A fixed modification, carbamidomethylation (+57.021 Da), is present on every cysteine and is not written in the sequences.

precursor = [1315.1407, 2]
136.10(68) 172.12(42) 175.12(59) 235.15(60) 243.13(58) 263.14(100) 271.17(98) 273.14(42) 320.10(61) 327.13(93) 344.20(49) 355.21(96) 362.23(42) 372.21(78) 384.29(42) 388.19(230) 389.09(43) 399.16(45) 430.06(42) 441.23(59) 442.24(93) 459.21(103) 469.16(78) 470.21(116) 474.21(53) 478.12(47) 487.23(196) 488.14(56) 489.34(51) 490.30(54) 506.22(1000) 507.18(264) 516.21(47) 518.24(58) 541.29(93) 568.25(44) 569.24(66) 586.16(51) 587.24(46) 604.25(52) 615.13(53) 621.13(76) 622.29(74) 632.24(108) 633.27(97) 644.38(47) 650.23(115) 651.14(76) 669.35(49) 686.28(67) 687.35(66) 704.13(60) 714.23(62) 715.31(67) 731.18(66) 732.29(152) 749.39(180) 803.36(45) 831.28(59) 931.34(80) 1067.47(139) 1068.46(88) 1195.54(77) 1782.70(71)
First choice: DTNGVYVVPAFTGLGAPYWDPYAR, good, 90%
Monoisotopic mass: 2628.2649 Da | Intensity explained: 55% | Bonds covered: 8 of 23 | Precursor neutral mass: 2628.267 Da | Residues the ladder does not order: D1-G4, V8-L14, G15-A16, P17-D20, P21-A23
Assignments: Imm-Y 136.10, y1 175.12, b4 388.19, b4+i 389.09, a5 459.21, b5-H2O 469.16, b5-NH3 470.21, b5 487.23, b5+i 488.14, y4 506.22, y4+i 507.18, y5-NH3 604.25, b6-H2O 632.24, b6 650.23, b7-H2O 731.18, b7-NH3 732.29, b7 749.39, b8-NH3 831.28, y8 1067.47, y8+i 1068.46, y10 1195.54

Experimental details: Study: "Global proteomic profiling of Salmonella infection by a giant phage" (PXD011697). Biological source: Salmonella phage SPN3US. Conditions of this sample: material: cells; medium: M9CA medium with glucose. The digesting enzyme was trypsin. MS instrument: Orbitrap Fusion Lumos. Fragment m/z values are accurate only to about 0.5.